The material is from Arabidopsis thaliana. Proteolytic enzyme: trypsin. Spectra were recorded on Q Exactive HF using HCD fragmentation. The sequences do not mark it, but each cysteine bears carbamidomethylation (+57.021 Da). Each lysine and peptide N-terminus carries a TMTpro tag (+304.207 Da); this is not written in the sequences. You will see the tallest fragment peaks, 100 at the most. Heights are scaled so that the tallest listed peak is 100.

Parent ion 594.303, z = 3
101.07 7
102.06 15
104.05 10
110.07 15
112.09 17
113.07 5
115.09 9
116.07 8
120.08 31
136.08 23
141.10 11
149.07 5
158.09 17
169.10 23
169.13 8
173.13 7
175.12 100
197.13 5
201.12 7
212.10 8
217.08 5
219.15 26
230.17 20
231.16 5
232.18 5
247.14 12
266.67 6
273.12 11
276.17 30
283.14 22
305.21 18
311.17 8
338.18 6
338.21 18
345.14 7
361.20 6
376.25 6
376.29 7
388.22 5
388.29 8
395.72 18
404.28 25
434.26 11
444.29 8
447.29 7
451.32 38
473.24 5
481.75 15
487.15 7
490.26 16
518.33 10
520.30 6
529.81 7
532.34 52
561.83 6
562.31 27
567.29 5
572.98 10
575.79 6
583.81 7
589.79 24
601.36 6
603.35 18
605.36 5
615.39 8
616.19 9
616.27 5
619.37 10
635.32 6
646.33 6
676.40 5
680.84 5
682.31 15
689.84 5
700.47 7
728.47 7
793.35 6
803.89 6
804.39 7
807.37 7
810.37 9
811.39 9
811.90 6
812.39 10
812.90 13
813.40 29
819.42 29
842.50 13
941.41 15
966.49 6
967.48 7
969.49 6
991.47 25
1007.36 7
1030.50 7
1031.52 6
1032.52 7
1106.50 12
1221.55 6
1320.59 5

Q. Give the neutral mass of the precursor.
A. 1779.887 Da; that is (m/z − 1.00728) times 3.

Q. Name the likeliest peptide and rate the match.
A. RVDDGDSEISLDR [99%]

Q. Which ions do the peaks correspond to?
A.
175.12 y(1)
490.26 y(4)
603.35 y(5)
819.42 y(7)
991.47 y(9)
1106.50 y(10)
1320.59 y(12)
231.16 b(1)++
338.21 b(3)++
395.72 b(4)++
481.75 b(6)++
589.79 b(8)++
646.33 b(9)++
689.84 b(10)++
803.89 b(12)++
158.09 y(1)-NH3
273.12 y(2)-NH3
473.24 y(4)-NH3
1031.52 b(7)-H2O
680.84 b(10)-H2O++
102.06 E immonium
112.09 R-NH3 immonium
305.21 whole tag
804.39 b(12)++ isotope
1032.52 b(7)-H2O isotope